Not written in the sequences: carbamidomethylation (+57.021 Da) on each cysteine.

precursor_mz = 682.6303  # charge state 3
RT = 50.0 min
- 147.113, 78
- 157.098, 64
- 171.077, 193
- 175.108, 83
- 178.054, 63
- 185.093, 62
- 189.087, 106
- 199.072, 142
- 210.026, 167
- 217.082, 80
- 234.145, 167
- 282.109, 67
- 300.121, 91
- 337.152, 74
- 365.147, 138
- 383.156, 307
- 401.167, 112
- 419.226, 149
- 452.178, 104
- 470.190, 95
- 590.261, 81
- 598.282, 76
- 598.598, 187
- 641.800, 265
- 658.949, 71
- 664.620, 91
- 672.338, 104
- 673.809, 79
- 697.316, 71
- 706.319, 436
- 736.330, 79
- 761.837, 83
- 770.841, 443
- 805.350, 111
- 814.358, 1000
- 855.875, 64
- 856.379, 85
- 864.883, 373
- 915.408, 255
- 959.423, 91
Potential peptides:
- ESTTSEQ(+0.98)SARMTAMDNASK 99%
PTMs: deamidation on Q7
Chemical formula: C78H132N24O36S2
Calculated monoisotopic mass: 2044.8677 Da
Precursor error: +0.6 ppm
Share of listed intensity explained: 67%
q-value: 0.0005
From protein: ATP synthase F(1) complex subunit gamma, mitochondrial (Atp5f1c, Q91VR2)
Neutral mass: 2044.869 Da
Fragment annotation: 147.113 = y1 | 189.087 = a2 | 199.072 = b2-H2O | 217.082 = b2 | 234.145 = y2 | 300.121 = b3-H2O | 401.167 = b4-H2O | 419.226 = y4 | 598.282 = y11^2 | 641.800 = y12^2 | 697.316 = y13-H2O^2 | 706.319 = y13^2 | 736.330 = y7 | 761.837 = y14-H2O^2 | 770.841 = y14^2 | 805.350 = y15-H2O^2 | 814.358 = y15^2 | 855.875 = y16-H2O^2 | 856.379 = y16-H2O^2+i | 864.883 = y16^2 | 915.408 = y17^2

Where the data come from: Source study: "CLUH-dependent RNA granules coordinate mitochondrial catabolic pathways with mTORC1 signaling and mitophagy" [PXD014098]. Sample from Mus musculus. Sample details: material: primary hepatocytes; genotype: liver-specific Cluh knockout. Peptides were produced with trypsin as the protease. Acquisition: HCD on Q Exactive.